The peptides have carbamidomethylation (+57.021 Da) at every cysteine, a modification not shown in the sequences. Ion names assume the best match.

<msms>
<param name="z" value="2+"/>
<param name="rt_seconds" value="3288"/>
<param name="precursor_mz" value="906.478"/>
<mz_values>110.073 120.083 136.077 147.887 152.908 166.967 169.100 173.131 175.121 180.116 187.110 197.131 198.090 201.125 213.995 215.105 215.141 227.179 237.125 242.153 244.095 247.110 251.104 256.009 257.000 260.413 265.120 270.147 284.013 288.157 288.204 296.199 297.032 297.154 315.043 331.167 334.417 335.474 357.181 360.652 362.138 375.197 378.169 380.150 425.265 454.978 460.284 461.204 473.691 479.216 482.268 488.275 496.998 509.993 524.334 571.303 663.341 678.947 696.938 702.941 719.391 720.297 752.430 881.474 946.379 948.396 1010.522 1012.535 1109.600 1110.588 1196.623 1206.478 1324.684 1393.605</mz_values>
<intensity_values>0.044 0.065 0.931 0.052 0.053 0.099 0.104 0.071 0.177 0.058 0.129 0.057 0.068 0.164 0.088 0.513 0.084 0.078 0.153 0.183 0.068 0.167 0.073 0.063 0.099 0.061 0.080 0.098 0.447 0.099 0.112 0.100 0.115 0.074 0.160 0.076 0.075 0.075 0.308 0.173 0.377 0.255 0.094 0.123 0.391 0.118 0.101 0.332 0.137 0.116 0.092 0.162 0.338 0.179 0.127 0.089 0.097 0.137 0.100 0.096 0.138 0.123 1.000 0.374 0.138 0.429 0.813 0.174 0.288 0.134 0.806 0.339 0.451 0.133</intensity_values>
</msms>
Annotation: 175.121 y1 +R | 288.204 y2 +L | 425.265 y3 +H | 524.334 y4 +V | 752.430 y6 +PM | 881.474 y7 +E | 1010.522 y8 +E | 1109.600 y9 +V | 1196.623 y10 +S | 1324.684 y11 +Q | 719.391 y12 2+ +L | 488.275 b5 | 244.095 b3-H2O | 357.181 b4-H2O | 460.284 a5 | 270.147 int(SSL-H2O) | 288.157 int(SSL) | 110.073 Imm-H
Possible peptides:
1) SSSLLQSVEEPMVHLR	99%
PTMs: none | Neutral mass: 1810.941 Da | Residues the ladder does not order: S1-L4, P11-M12

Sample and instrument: Derived from Homo sapiens. The fragmentation method was HCD.